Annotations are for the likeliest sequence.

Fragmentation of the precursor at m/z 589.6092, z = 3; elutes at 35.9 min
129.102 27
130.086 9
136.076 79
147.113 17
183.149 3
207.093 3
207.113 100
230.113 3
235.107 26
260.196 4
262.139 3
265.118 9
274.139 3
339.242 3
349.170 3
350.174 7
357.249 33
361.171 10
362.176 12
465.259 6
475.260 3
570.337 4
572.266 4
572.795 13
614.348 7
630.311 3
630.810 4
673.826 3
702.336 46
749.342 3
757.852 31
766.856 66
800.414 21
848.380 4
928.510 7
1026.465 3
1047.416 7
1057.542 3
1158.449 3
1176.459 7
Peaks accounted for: y1 +K at 147.113 | y2 +L at 260.196 | y3 +P at 357.249 | y6 +GAE at 614.348 | y8 +GE at 800.414 | y9 +K at 928.510 | y10 +E at 1057.542 | y11++ +S at 572.795 | y12++ +D at 630.311 | y13++ +S at 673.826 | y14++ +G at 702.336 | y15++ +E at 766.856 | y16++ +Y at 848.380 | b2 +AY at 235.107 | y1-H2O at 129.102 | y1-NH3 at 130.086 | y3-H2O at 339.242 | y15-H2O++ at 757.852 | a2 at 207.113 | imm Y at 136.076 | y12++ M+1 at 630.810
Candidates: {"AYEGSDSEKGEGAEPLK": "confident"}
Formula: C74H115N19O31
Monoisotopic mass: 1765.8006 Da
Error: +2.9 ppm
Matched intensity: 84%
Backbone bonds with an ion: 13 of 16
Neutral mass: 1765.806 Da

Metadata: The analysed material came from Homo sapiens. Conditions of this sample: material: peripheral blood mononuclear cell nuclear extract; treatment: none (nuclear proteome); extract: nuclear extract, FASP digest; method: label-free, SAX fractionation; fraction: SAX pH 8. These are HCD spectra.